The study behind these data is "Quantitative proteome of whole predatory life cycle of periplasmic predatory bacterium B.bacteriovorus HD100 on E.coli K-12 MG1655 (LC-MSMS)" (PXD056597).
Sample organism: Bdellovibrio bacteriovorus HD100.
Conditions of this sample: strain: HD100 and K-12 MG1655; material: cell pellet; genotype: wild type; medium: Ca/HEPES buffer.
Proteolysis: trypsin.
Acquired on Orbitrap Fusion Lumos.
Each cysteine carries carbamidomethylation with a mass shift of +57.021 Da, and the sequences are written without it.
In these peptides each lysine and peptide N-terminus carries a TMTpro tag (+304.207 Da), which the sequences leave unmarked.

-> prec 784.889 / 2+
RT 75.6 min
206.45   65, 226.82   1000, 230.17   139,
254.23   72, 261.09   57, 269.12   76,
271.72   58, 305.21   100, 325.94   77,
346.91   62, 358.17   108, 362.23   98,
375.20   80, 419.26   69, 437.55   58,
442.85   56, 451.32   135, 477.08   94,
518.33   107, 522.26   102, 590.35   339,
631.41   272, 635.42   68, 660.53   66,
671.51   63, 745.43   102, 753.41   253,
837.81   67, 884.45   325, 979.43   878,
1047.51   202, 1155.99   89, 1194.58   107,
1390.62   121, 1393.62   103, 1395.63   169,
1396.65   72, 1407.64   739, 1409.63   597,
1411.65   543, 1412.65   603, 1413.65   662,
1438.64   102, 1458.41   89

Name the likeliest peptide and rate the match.
1. GIDYMYFAER	0.99

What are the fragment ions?
979.43 y7; 590.35 b3; 884.45 b5; 753.41 b4; 1047.51 b6; 358.17 y3-NH3; 1194.58 b7; 522.26 y4; 305.21 intact tag; 362.23 b1; 375.20 y3